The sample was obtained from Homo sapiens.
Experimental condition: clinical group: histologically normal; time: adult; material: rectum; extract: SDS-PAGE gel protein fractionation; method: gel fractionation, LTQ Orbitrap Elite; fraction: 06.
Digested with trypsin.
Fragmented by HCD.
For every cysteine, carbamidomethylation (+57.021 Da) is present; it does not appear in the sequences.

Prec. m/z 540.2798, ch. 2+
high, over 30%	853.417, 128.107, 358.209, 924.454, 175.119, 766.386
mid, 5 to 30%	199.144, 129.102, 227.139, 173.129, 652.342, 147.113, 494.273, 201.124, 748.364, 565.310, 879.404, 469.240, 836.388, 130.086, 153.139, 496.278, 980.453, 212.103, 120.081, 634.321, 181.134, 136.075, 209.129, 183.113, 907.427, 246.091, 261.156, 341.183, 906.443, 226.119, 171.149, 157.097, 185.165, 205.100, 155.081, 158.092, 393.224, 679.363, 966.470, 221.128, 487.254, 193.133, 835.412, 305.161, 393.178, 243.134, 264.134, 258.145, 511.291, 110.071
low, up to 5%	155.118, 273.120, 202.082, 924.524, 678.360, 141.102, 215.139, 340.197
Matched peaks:
175.12	y1
393.22	y3
494.27	y4
565.31	y5
652.34	y6
766.39	y7
853.42	y8
924.45	y9
227.14	b2
158.09	y1-NH3
305.16	y2-NH3
835.41	y8-H2O
836.39	y8-NH3
906.44	y9-H2O
907.43	y9-NH3
209.13	b2-H2O
128.11	a1
199.14	a2
202.08	internal-SN
273.12	internal-ASN
120.08	immonium F
Rank 1: [+42.0106]-IASNSATAFR (prob. 0.99)
Calculated monoisotopic mass: 1078.5407 Da | Backbone bonds with an ion: 8 of 9 | Species: Homo sapiens